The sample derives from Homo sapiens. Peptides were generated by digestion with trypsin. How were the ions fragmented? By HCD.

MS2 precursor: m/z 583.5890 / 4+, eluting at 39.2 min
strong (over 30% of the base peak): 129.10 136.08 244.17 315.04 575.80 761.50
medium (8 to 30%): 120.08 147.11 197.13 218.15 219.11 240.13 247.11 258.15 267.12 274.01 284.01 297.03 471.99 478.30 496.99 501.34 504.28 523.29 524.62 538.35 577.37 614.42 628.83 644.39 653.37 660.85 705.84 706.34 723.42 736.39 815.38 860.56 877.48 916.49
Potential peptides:
1. YMEKHKVKPDSKVFLLLQK (confident)
PTMs: none | Monoisotopic mass: 2330.3184 Da | Precursor error: +3.6 ppm | Bonds covered: 9 of 18 | Neutral mass: 2330.327 Da | Order not fixed by the main ion series: M2-V7, P9-D10, S11-K12, L16-Q18
Assigned peaks: 136.08 imm(Y), 129.10 y_1-H2O, 761.50 y_6, 267.12 a_2, 628.83 b_10²⁺, 147.11 y_1, 614.42 y_5, 538.35 y_9²⁺, 501.34 y_4, 120.08 imm(F), 736.39 b_12²⁺, 723.42 y_18³⁺, 860.56 y_7, 916.49 b_7, 258.15 y_2-NH3, 644.39 y_11²⁺